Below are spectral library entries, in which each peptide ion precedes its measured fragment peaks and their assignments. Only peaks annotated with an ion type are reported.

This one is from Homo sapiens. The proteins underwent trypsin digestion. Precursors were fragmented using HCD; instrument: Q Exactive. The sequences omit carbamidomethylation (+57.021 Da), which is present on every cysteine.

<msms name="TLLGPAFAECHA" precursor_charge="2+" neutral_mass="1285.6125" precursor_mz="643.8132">
<Mz>110.0709 120.0804 187.1432 215.1380 227.1131 387.1405 451.6937 587.2176 734.2898 902.3861 959.3936 1072.4741</Mz>
<intensity>25 63 100 58 11 14 14 18 18 15 25 14</intensity>
<label>"H immonium" "F immonium" "a(2)" "b(2)" "y(2)" "y(3)" "y(8)++" "y(5)" "y(6)" "y(8)" "y(9)" "y(10)"</label>
</msms>
Confidence: 0.99